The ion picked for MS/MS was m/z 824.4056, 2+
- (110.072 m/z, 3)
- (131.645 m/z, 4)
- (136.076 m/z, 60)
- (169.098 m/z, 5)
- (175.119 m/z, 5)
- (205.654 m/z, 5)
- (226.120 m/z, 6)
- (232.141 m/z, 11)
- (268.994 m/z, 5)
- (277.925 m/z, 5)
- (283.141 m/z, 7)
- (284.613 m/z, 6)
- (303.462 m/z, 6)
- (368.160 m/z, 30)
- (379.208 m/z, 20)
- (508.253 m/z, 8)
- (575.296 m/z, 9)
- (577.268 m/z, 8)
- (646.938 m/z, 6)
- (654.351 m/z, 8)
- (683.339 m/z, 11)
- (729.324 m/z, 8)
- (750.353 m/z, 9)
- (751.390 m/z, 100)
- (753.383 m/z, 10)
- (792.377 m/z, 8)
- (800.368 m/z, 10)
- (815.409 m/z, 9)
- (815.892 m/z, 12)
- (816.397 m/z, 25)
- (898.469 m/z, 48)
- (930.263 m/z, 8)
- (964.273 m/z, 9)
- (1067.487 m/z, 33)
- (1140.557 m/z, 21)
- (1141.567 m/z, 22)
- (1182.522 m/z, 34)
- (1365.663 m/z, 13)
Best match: PAGGPQNQFPFQFGR, probability 0.99
Calculated mass: 1646.7954 Da | Explained intensity: 51% | Cleavages seen: 9 of 14 | Protein match: AT-rich interactive domain-containing protein 1A (ARID1A, O14497) | Location: 1447-1461 | Protein's organism: Homo sapiens | Neutral mass: 1646.797 Da | Stretches of unproven order: P1-A2, P5-Q6, N7-Q8, P10-Q12
Ions assigned: 169.098 (b_2); 175.119 (y_1); 226.120 (b_3); 232.141 (y_2); 283.141 (b_4); 379.208 (y_3); 508.253 (b_6); 683.339 (y_11++); 750.353 (b_8); 751.390 (y_6); 815.409 (parent-H2O++); 815.892 (parent-NH3++); 898.469 (y_7); 1140.557 (y_9); 1141.567 (y_9 M+1); 1365.663 (y_11)

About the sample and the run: The material is from Homo sapiens. The protein sample was treated with trypsin for digestion. Precursors were fragmented using HCD.